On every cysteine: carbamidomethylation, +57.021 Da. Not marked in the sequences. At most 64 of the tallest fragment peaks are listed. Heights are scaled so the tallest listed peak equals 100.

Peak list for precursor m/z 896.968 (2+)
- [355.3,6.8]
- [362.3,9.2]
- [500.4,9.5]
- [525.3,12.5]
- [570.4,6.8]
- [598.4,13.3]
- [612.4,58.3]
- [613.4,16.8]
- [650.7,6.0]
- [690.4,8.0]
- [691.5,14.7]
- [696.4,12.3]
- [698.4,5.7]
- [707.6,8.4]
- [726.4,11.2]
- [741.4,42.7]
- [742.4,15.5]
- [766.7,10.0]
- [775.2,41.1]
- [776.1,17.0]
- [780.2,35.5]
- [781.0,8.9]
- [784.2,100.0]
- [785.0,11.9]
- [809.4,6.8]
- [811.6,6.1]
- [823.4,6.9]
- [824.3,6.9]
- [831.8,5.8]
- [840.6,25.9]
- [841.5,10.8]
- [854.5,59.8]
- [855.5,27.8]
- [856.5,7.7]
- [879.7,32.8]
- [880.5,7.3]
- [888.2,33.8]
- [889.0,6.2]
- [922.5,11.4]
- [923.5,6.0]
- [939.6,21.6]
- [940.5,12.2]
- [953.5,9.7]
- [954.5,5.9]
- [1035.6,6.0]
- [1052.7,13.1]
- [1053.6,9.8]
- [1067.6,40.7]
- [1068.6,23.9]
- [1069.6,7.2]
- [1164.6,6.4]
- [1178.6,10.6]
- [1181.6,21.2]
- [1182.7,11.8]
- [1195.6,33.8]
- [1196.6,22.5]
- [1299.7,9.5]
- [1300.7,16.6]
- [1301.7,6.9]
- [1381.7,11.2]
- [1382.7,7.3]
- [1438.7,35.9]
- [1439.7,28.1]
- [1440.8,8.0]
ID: ILQGWQNVLESYNTK
ID confidence: firm, 99%
Theoretical neutral mass: 1791.9155 Da | Intensity explained: 73% | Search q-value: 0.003 | Order taken from the database: N13-K15
Ions assigned:
* 355.3 = b(3)
* 362.3 = y(3)
* 525.3 = y(4)
* 570.4 = a(5)
* 598.4 = b(5)
* 612.4 = y(5)
* 613.4 = y(5) isotope
* 691.5 = y(11)(2+)
* 698.4 = a(6)
* 726.4 = b(6)
* 741.4 = y(6)
* 742.4 = y(6) isotope
* 784.2 = y(13)(2+)
* 823.4 = b(7)-17
* 840.6 = y(14)(2+) or b(7)
* 854.5 = y(7)
* 855.5 = y(7) isotope
* 888.2 = p-18(2+)
* 922.5 = b(8)-17
* 923.5 = b(8)-17 isotope
* 939.6 = b(8)
* 940.5 = b(8) isotope
* 953.5 = y(8)
* 954.5 = y(8) isotope
* 1035.6 = b(9)-17
* 1052.7 = b(9)
* 1053.6 = b(9) isotope
* 1067.6 = y(9)
* 1068.6 = y(9) isotope
* 1164.6 = b(10)-17
* 1178.6 = y(10)-17
* 1181.6 = b(10)
* 1182.7 = b(10) isotope
* 1195.6 = y(10)
* 1196.6 = y(10) isotope
* 1381.7 = y(11)
* 1382.7 = y(11) isotope
* 1438.7 = y(12)
* 1439.7 = y(12) isotope

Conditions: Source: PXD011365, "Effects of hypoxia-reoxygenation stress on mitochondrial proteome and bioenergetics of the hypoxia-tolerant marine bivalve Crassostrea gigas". Source species: Magallana gigas. Experimental condition: material: gill mitochondria; extract: phosphoprotein-enriched mitochondrial proteins. Cleavage enzyme: trypsin. Fragments were measured at unit resolution, so match them within 0.5 m/z.